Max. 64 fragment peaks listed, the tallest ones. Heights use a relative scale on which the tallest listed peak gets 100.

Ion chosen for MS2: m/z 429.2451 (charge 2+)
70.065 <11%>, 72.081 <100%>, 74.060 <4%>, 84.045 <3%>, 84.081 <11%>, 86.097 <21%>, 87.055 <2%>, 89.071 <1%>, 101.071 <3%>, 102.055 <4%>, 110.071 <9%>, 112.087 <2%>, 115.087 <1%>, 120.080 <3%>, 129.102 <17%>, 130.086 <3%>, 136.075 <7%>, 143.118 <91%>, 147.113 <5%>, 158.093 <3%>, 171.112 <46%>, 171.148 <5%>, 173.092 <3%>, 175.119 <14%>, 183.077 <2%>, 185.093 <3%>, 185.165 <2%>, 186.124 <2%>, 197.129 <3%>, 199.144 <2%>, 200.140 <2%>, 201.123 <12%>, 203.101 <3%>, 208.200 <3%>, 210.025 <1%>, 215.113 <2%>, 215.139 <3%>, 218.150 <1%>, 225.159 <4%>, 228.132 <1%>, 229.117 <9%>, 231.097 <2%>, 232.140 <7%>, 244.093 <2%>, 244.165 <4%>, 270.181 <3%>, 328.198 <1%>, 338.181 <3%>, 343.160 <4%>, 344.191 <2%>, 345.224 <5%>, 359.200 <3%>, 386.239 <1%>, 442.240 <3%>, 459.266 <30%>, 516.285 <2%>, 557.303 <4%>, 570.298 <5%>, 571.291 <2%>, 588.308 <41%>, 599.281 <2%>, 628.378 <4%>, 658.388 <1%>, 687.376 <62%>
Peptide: AVVENIGR
Probability: 0.99
Bond coverage: 6 of 7
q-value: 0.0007
What each peak is: 72.08 imm(V), 143.12 a2, 687.38 y6, 171.11 b2, 588.31 y5, 459.27 y4, 86.10 imm(L/I), 175.12 y1, 201.12 internal-VE-CO, 229.12 internal-VE, 232.14 y2, 345.22 y3, 171.15 internal-VV-CO, 570.30 y5-H2O, 343.16 internal-VEN, 102.06 imm(E), 270.18 b3, 84.05 imm(E-H2O), 442.24 y4-NH3, 158.09 y1-NH3, 199.14 internal-VV, 344.19 y6²⁺, 112.09 imm(R-NH3), 215.11 y2-NH3, 87.06 imm(N), 200.14 internal-NI-CO, 244.09 internal-EN, 228.13 internal-NI, 328.20 y3-NH3

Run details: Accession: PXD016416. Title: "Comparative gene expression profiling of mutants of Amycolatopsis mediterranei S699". The material is from Amycolatopsis mediterranei S699. Sample details: material: cells. Proteins were subjected to digestion with trypsin. MS used: Q Exactive.